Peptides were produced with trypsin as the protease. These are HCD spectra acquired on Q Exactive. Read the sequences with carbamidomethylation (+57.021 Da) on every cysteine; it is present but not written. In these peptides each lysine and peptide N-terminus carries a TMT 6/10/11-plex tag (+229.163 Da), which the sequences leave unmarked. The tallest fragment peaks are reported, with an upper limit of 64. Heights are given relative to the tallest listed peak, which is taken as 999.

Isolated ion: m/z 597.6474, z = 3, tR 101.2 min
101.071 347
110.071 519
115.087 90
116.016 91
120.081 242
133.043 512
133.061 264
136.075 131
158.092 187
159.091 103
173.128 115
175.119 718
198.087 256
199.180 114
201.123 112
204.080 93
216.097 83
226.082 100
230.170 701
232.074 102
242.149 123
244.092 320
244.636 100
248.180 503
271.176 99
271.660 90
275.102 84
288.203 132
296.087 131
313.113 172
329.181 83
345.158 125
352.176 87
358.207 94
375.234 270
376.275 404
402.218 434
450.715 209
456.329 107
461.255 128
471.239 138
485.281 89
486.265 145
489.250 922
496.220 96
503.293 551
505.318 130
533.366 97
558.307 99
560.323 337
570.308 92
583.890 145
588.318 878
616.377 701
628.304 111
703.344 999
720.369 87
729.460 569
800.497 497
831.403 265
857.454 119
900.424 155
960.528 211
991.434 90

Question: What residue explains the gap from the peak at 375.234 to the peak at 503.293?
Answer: Delta = 128.059; match: glutamine (Q) (residue mass 128.059).

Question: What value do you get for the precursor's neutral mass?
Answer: Neutral mass: 1789.920 Da; formula: (m/z − 1.00728) × 3.

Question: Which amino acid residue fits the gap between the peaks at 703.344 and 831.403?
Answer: The gap is 128.059, which matches glutamine (Q), residue mass 128.059.

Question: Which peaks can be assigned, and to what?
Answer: y1 +R 175.119 | y2 +I 288.203 | y3 +S 375.234 | y4 +Q 503.293 | y5 +I 616.377 | y6 +L 729.460 | y7 +A 800.497 | y8 +C 960.528 | b2 +GD 402.218 | b3 +S 489.250 | b4 +V 588.318 | b5 +D 703.344 | b6 +Q 831.403 | b7 +C 991.434 | y1-17 158.092 | y2-17 271.176 | y3-17 358.207 | y4-18 485.281 | y4-17 486.265 | b3-18 471.239 | b4-18 570.308 | a3 461.255 | a4 560.323 | internal SI-28 173.128 | internal QS-18 198.087 | internal SI 201.123 | internal CA-28 204.080 | internal QS 216.097 | internal CA 232.074 | internal IQ 242.149 | internal DQ 244.092 | internal IQS 329.181 | internal CAL 345.158 | immonium Q 101.071 | immonium C(cam) 133.043 | intact tag 230.170

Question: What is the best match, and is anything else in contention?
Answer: GDSVDQCALIQSIR, 99%

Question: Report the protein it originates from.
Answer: Collagen alpha-3(VI) chain (Col6a3, E9PWQ3), residues 2368 to 2381.